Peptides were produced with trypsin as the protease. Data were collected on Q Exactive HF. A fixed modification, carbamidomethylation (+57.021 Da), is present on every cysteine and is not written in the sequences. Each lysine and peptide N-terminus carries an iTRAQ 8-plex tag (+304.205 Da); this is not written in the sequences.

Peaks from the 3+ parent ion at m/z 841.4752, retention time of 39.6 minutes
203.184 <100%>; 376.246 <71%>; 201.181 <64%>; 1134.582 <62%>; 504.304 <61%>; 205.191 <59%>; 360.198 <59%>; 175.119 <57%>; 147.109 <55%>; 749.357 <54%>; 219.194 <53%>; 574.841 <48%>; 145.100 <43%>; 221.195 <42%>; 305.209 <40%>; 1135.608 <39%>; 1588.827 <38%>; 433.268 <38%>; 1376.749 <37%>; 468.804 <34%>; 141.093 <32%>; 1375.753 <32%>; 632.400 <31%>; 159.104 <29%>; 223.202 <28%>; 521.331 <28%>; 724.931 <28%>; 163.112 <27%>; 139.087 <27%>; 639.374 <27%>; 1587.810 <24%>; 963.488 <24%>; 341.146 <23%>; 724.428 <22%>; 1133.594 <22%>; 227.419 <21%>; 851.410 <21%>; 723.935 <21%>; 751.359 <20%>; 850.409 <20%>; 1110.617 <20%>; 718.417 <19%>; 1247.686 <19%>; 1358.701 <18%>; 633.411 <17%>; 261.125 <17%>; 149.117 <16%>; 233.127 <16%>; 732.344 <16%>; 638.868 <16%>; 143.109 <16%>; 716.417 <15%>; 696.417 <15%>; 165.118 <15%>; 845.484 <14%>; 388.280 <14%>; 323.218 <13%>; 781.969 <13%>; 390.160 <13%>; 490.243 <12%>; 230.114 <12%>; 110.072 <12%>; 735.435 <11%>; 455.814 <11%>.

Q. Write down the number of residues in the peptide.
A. 18 residues.

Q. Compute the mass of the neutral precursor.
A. Result 2521.404 Da; calc: (m/z − 1.00728) × 3.

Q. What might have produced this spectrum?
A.
* AGAKPDQIGIITPYEGQR | firm, 99%

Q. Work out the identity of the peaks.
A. y1 +R = 175.119 | y3 +GQ = 360.198 | y6 +PYE = 749.357 | y7 +T = 850.409 | y8 +I = 963.488 | y10 +GI = 1133.594 | b1 +A = 376.246 | b2 +G = 433.268 | b3 +A = 504.304 | b4(2+) +K = 468.804 | b6(2+) +PD = 574.841 | b7(2+) +Q = 638.868 | b9(2+) +IG = 723.935 | b16(2+) = 1110.617 | y6-NH3 = 732.344 | PDQ internal = 341.146 | AKPD internal = 716.417 | intact tag = 305.209 | y7 13C = 851.410

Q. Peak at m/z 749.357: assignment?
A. The annotation at m/z 749.357 is y6, which stands for the last 6 residues (PYEGQR), charge 1+.

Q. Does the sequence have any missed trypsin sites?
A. Missed cleavages: none.

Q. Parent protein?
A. Regulator of nonsense transcripts 1 (A0A8C2NSR8), residues 861 to 878; the same sequence is also encoded elsewhere (other genes: 2).